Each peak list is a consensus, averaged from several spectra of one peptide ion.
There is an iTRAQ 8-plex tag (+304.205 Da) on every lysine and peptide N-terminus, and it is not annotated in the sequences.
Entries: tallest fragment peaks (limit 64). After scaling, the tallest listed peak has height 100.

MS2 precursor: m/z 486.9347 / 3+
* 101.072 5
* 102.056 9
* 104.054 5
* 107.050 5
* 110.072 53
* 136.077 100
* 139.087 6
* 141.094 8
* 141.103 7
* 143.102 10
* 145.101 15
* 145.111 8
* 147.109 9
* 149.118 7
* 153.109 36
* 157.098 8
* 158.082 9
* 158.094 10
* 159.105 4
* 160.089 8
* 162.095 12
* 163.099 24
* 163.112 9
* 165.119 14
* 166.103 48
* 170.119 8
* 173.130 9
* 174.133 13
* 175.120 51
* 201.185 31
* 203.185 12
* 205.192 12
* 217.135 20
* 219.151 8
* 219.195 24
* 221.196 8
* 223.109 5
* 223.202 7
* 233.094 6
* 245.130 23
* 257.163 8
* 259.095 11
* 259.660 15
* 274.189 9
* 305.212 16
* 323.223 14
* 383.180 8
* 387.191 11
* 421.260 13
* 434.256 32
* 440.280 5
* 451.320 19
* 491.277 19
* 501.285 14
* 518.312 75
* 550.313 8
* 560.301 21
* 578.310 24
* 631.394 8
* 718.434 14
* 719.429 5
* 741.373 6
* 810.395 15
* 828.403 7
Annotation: 175.120 (y1 +R) | 274.189 (y2 +V) | 421.260 (y3 +F) | 518.312 (y4 +P) | 259.660 (y4++) | 631.394 (y5 +L) | 718.434 (y6 +S) | 434.256 (b1 +E) | 491.277 (b2 +G) | 578.310 (b3 +S) | 741.373 (b4 +Y) | 828.403 (b5 +S) | 158.094 (y1-NH3) | 257.163 (y2-NH3) | 501.285 (y4-NH3) | 560.301 (b3-H2O) | 810.395 (b5-H2O) | 550.313 (a3) | 217.135 (internal PF-CO) | 245.130 (internal PF) | 102.056 (imm E) | 136.077 (imm Y) | 305.212 (cleaved tag) | 719.429 (y6 isotope)
Peptide call: EGSYSLPFVR 99%
Chemical formula: C60[13C]7H103N16[15N]O19; Bond coverage: 9 of 9; From protein: Dimethyl sulfoxide reductase DmsA (dmsA, P18775); Protein positions: 422-431; Species: Escherichia coli

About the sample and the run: Derived from Escherichia coli. MS/MS fragmentation: HCD.